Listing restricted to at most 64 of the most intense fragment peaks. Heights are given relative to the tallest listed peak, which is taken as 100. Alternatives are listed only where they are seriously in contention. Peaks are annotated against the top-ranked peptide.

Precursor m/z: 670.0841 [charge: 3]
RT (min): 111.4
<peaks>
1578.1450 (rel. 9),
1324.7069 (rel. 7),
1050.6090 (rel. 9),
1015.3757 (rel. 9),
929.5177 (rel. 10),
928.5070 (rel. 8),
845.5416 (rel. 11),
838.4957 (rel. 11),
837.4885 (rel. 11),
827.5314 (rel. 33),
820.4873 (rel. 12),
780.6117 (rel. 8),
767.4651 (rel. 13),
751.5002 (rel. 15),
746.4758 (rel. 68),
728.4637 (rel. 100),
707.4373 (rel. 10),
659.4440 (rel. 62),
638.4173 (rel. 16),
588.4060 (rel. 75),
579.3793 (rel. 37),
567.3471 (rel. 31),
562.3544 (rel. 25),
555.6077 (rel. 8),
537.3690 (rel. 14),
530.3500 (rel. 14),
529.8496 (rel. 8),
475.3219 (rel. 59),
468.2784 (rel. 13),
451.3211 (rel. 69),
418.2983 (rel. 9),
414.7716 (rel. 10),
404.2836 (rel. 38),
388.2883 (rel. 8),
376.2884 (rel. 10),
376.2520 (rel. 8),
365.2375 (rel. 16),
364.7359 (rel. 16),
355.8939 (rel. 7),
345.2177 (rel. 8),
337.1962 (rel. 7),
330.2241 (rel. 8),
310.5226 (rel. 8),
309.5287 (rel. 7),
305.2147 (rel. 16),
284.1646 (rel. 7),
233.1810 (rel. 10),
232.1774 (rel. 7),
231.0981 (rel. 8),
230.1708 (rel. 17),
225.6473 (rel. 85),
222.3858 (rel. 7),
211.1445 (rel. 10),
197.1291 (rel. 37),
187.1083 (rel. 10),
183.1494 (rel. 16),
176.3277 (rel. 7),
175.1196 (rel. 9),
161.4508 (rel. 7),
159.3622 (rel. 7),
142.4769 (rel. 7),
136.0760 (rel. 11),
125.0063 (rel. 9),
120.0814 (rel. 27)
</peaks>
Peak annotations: 451.3211 -> y_1 | 579.3793 -> y_2 | 707.4373 -> y_3 | 1050.6090 -> y_6 | 767.4651 -> y_11²⁺ | 404.2836 -> b_1 | 475.3219 -> b_2 | 588.4060 -> b_3 | 659.4440 -> b_4 | 746.4758 -> b_5 | 845.5416 -> b_6 | 562.3544 -> y_2-NH3 | 728.4637 -> b_5-H2O | 827.5314 -> b_6-H2O | 376.2884 -> a_1 | 187.1083 -> internal SV | 231.0981 -> internal TE | 305.2147 -> intact tag
Best hit: [+304.2071]-VALASVLTELQQK[+304.2071]
Probability: 0.99
Chemical formula: C78[13C]14H160N18[15N]4O26
Backbone bonds with an ion: 10 of 12
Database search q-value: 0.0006
Residues whose order the peaks leave open: T8-L10

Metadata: The sample originates from Rattus norvegicus. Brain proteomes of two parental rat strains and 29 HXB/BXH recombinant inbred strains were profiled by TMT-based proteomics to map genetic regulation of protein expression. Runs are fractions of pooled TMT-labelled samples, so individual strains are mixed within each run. Sample conditions: material: whole brain. The protein sample was treated with trypsin for digestion. Which instrument and fragmentation? Orbitrap Fusion and HCD.